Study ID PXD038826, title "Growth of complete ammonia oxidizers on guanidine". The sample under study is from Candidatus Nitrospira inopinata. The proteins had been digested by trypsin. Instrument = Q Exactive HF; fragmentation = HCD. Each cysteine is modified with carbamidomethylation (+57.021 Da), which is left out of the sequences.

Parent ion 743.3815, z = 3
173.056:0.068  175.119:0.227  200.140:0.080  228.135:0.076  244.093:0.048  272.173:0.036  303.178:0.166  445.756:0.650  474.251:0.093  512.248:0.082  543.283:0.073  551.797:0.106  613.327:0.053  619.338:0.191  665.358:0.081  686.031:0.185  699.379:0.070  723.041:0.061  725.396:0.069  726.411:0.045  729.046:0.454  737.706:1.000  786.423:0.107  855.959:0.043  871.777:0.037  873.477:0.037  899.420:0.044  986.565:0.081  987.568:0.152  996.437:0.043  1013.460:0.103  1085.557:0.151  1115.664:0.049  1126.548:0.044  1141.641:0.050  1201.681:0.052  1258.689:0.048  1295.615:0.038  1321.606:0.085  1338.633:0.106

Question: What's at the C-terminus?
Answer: Arginine [R].

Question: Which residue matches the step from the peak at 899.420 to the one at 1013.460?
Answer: A residue mass of 114.043, that of asparagine (N), matches the observed gap of 114.040.

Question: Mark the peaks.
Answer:
m/z 175.119: y1 +R
m/z 474.251: y4 +PMA
m/z 445.756: y7^2 +FIR
m/z 551.797: y9^2 +PD
m/z 665.358: y11^2 +NI
m/z 786.423: y13^2 +LE
m/z 619.338: y15^3 +QR
m/z 686.031: y17^3 +AE
m/z 173.056: b1 +(carb)-E
m/z 244.093: b2 +A
m/z 899.420: b7
m/z 1013.460: b8 +N
m/z 1126.548: b9 +I
m/z 1338.633: b11 +PD
m/z 613.327: y5-NH3
m/z 726.411: y6-NH3
m/z 873.477: y7-NH3
m/z 1085.557: y9-NH3
m/z 543.283: y9-NH3^2
m/z 855.959: y14-NH3^2
m/z 996.437: b8-NH3
m/z 1321.606: b11-NH3
m/z 737.706: p-NH3^3
m/z 200.140: int(NI-CO)
m/z 228.135: int(NI)

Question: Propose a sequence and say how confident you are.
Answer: (carb)-EAEQRLENIPDFIRPMAR, 0.85 / anything else, 0.15